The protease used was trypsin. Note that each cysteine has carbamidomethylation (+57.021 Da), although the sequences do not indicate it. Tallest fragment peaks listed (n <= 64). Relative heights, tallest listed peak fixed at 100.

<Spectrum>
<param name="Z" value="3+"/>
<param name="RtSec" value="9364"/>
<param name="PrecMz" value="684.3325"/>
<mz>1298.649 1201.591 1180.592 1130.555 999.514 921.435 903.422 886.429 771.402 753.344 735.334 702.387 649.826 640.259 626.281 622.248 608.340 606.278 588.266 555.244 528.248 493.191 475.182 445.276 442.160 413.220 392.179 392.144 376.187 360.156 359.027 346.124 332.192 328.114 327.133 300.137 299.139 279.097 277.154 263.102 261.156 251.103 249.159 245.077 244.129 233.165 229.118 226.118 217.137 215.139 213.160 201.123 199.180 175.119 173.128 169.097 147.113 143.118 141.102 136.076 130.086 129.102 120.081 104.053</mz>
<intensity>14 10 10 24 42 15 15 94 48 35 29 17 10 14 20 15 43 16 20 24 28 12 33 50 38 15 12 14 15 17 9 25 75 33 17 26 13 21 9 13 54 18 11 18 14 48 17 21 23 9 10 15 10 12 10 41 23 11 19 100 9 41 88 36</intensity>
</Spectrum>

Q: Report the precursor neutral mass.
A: 2049.976 Da. Working: subtract the proton mass 1.00728 from the m/z, then multiply by 3.

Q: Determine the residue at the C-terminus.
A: Lysine, i.e. K.

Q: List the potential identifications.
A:
1. IFDETFPAMIDYYIANK: 99%

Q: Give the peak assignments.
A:
| m/z | ion |
|---|---|
| 136.076 | imm(Y) |
| 886.429 | y7 |
| 120.081 | imm(F) |
| 332.192 | y3 |
| 261.156 | b2 |
| 445.276 | y4 |
| 771.402 | y6 |
| 233.165 | a2 |
| 608.340 | y5 |
| 999.514 | y8 |
| 129.102 | y1-H2O |
| 169.097 | int(PA) |
| 442.160 | int(DYY) |
| 104.053 | imm(M) |
| 753.344 | b6 |
| 328.114 | int(DET-H2O) |
| 735.334 | b6-H2O |
| 528.248 | int(PAMID) |
| 300.137 | int(PAM) |
| 346.124 | int(DET) |
| 555.244 | int(IDYY) |
| 1130.555 | y9 |
| 147.113 | y1 |
| 279.097 | int(DY) |
| 588.266 | b5-H2O |
| 141.102 | int(PA-CO) |
| 251.103 | int(DY-CO) |
| 245.077 | int(DE) |
| 229.118 | int(ID) |
| 360.156 | int(MID) |
| 327.133 | int(YY) |
| 606.278 | b5 |
| 921.435 | b8 |
| 201.123 | int(ID-CO) |
| 413.220 | int(PAMI) |
| 376.187 | b3 |
| 903.422 | b8-H2O |
| 392.144 | int(FDE) |
| 244.129 | y2-NH3 |
| 1298.649 | y11 |
| 299.139 | int(YY-CO) |
| 263.102 | int(FD) |
| 493.191 | int(FDET) |
| 392.179 | int(IDY) |
| 249.159 | int(YI-CO) |
| 649.826 | y11^2 |
| 1201.591 | y10 |
| 130.086 | y1-NH3 |
| 277.154 | int(YI) |

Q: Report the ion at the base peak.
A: The peak at m/z 136.076 is imm(Y): the immonium ion of tyrosine.

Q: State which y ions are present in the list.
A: y1, y3, y4, y5, y6, y7, y8, y9, y10 and y11.

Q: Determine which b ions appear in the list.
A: b2, b3, b5, b6 and b8.